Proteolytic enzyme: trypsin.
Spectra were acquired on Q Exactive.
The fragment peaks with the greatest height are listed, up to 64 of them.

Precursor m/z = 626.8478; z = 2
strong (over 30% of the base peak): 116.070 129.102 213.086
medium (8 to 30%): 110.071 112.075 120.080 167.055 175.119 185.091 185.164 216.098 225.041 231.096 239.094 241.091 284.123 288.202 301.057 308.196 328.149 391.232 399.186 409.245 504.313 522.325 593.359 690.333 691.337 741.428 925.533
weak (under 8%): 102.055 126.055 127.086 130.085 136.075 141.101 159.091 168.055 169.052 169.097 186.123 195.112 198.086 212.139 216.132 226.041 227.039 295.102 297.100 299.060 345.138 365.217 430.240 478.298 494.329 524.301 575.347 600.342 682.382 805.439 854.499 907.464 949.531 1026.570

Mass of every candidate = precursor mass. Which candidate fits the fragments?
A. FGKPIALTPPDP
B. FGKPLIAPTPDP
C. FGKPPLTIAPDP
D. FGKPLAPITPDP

C
Per candidate, the matched b and y ions number 5 for A, 5 for B, 8 for C and 5 for D.

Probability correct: 99%
Peak identities: 116.070 is y1 | 120.080 is imm(F) | 213.086 is y2-H2O | 231.096 is y2 | 284.123 is APD internal | 308.196 is PPL internal | 328.149 is y3 | 399.186 is y4 | 409.245 is PPLT internal | 430.240 is b4 | 522.325 is PPLTI internal | 593.359 is PPLTIA internal | 741.428 is b7 | 805.439 is y8-H2O | 854.499 is b8 | 925.533 is b9